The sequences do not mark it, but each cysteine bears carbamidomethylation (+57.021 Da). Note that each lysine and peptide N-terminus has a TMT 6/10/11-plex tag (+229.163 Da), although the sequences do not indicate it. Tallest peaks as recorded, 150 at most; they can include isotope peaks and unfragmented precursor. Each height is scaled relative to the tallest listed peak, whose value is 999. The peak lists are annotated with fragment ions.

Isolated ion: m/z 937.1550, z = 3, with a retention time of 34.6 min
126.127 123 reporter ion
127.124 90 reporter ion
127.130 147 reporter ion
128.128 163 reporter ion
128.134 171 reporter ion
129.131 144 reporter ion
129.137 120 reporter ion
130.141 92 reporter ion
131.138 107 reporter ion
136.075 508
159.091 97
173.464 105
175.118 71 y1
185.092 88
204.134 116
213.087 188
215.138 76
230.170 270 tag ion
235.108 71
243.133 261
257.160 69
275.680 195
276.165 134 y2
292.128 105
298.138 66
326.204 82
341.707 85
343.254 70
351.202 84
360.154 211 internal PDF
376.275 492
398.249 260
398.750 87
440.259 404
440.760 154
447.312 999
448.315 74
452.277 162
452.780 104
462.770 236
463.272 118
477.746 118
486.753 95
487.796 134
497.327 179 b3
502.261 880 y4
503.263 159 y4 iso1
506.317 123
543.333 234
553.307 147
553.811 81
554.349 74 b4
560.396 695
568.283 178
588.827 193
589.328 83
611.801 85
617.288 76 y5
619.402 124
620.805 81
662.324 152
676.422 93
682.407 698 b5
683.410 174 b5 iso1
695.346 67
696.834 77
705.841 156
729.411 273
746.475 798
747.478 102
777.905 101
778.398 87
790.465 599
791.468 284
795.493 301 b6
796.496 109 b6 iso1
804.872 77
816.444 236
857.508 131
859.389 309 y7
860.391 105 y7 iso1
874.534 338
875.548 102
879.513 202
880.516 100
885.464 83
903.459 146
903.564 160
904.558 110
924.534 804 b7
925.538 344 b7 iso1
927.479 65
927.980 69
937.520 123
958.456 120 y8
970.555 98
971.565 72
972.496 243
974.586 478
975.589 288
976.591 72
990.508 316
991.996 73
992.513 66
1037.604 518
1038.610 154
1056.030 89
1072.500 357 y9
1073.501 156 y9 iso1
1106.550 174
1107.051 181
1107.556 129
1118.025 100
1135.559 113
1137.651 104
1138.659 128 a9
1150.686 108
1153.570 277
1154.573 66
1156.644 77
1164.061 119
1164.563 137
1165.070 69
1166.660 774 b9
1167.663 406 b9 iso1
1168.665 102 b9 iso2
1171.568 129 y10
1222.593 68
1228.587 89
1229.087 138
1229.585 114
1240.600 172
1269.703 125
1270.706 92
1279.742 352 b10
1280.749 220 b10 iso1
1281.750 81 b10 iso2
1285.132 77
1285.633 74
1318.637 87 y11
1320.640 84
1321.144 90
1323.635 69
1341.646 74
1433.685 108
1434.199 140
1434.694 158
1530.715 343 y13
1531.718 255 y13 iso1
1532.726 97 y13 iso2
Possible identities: {"GPLGQLELEIPDFVNVNQDPETR": "99%"}
Modified residues: only the fixed ones
Elemental formula: C121[13C]4H198N31[15N]O41
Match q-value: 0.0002
Protein's organism: Chaetomium thermophilum

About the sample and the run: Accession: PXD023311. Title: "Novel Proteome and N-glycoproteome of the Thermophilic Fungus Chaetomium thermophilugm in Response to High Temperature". Sample: Thermochaetoides thermophila. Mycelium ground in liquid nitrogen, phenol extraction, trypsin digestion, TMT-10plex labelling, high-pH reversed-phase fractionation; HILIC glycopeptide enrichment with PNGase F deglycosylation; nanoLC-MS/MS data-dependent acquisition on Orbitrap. Conditions of this sample: strain: CGMCC 3.17990; material: mycelium; medium: CCM medium; time: 3 days growth; temperature: 30, 50 and 55 °C mixed in one TMT set; fraction: 15. Digestion: trypsin. Instrument: Q Exactive Plus; fragmentation: HCD.